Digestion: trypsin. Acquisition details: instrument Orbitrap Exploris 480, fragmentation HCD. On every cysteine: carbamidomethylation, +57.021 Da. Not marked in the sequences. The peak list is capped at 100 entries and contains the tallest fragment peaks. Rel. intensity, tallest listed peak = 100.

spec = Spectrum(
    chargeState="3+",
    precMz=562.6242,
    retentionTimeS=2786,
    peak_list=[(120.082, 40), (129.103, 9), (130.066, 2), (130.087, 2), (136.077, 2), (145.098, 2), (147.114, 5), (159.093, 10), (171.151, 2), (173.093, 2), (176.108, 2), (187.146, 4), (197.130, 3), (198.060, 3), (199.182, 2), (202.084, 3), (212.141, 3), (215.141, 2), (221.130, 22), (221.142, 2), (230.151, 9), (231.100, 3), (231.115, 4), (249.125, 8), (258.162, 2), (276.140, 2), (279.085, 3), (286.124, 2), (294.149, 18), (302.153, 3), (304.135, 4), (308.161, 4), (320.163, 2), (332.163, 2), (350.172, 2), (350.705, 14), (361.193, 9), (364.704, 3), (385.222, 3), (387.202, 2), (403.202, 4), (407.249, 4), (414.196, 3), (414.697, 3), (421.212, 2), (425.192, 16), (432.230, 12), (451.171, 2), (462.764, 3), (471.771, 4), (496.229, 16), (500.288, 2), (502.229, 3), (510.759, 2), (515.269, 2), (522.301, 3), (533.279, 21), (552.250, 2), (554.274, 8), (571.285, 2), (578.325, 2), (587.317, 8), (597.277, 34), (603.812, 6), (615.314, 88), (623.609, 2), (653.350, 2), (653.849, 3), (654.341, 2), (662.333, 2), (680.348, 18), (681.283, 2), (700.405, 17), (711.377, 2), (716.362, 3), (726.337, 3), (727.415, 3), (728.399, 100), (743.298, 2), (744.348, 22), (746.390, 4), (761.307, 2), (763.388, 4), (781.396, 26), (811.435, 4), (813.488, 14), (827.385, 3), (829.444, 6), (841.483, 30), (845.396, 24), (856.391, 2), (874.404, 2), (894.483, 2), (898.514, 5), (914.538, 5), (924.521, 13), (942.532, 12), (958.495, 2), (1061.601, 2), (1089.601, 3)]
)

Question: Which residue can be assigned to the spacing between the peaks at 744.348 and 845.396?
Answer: The gap amounts to 101.048; the matching residue is threonine (T) at residue mass 101.048.

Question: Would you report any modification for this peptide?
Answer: Yes. Reportable: oxidation on M13.

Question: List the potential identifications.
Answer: LDRTEIITFTAMM(+15.99)K
Posterior probability: 0.98
Alternative assignments: none found

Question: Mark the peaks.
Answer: imm(F) at 120.082, y1-H2O at 129.103, y1-NH3 at 130.087, internal TA-CO at 145.098, y1 at 147.114, internal TA at 173.093, internal IT-CO at 187.146, internal IT-H2O at 197.130, internal IT at 215.141, internal TF-CO at 221.130, y2-CH4SO at 230.151, internal TE at 231.100, internal TF-H2O at 231.115, internal TF at 249.125, y2-H2O at 276.140, internal MM(+15.99) at 279.085, internal TAM-H2O at 286.124, y2 at 294.149, internal FTA-H2O at 302.153, internal TAM at 304.135, b5^2+ at 308.161, internal FTA at 320.163, internal TFT-H2O at 332.163, internal TFT at 350.172, y3-CH4SO at 361.193, b6^2+ at 364.704, b3 at 385.222, internal RTE at 387.202, y7-H2O^2+ at 414.196, y7-H2O^2+ isotope at 414.697, internal TFTA at 421.212, y3 at 425.192, y4-CH4SO at 432.230, internal TAMM(+15.99) at 451.171, b8-H2O^2+ at 462.764, b8^2+ at 471.771, y4 at 496.229, internal RTEI at 500.288, internal DRTE at 502.229, y5-CH4SO at 533.279, b10-NH3^2+ at 587.317, y5 at 597.277, b5 at 615.314, y6-CH4SO at 680.348, a6 at 700.405, b6-NH3 at 711.377, y6-H2O at 726.337, b6 at 728.399, y6 at 744.348, y7-CH4SO at 781.396, a7 at 813.488, y7-H2O at 827.385, b7 at 841.483, y7 at 845.396, y8-CH4SO at 894.483, a8 at 914.538, b8-H2O at 924.521, b8 at 942.532, a9 at 1061.601, b9 at 1089.601

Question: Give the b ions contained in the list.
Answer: b3, b5, b6, b7, b8 and b9.

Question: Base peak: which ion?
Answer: The ion observed at m/z 728.399 is b6. It represents the first 6 residues (LDRTEI), charge 1+.

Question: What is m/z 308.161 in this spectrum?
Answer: Peak m/z 308.161 -> b5^2+: the first 5 residues (LDRTE), charge 2+.

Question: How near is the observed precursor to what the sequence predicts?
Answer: -1.2 ppm, based on a calculated m/z of 562.6249.